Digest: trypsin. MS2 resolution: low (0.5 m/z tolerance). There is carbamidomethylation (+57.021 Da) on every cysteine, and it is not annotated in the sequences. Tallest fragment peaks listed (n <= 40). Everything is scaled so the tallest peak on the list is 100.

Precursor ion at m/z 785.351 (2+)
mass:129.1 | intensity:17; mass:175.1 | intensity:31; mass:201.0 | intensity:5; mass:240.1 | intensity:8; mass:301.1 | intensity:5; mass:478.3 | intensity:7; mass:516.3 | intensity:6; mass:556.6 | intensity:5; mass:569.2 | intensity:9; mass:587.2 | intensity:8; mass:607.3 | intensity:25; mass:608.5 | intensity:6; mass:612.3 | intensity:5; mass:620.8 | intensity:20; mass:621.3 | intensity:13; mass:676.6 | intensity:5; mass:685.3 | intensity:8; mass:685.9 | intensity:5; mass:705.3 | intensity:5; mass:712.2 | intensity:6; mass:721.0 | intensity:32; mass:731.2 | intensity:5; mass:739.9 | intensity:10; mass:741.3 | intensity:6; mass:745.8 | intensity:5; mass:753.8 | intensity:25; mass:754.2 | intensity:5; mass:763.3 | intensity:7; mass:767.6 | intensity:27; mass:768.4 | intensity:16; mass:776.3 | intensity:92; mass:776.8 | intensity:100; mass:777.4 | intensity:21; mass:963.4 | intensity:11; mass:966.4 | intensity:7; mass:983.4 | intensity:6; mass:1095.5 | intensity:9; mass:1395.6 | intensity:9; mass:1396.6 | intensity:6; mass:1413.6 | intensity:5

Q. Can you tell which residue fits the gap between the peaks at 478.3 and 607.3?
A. The gap amounts to 129.0; the matching residue is glutamate (E) at residue mass 129.0.

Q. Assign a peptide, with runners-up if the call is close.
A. EAEKETCDEFRR (confidence 0.99)

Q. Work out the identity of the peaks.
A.
776.8 → p-H2O++
721.0 → y11++
175.1 → y1+
607.3 → y4+
620.8 → y9++
963.4 → b8+
569.2 → b5-H2O+
1095.5 → y8-NH3+
1395.6 → b11+
587.2 → b5+
685.3 → y10++
478.3 → y3+
966.4 → y7-NH3+
608.5 → y4+ isotope
1396.6 → b11+ isotope
983.4 → y7+
201.0 → b2+
556.6 → y8++
705.3 → y5-NH3+

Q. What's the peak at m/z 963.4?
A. The peak at m/z 963.4 belongs to b8+, i.e. the first 8 residues (EAEKETCD), charge 1+.

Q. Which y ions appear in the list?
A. y1, y3, y4, y7, y8, y9, y10 and y11.

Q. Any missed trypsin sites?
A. The sequence shows 2: after K4 and R11.

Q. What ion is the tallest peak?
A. The ion observed at m/z 776.8 is p-H2O++. It represents the whole peptide after loss of water.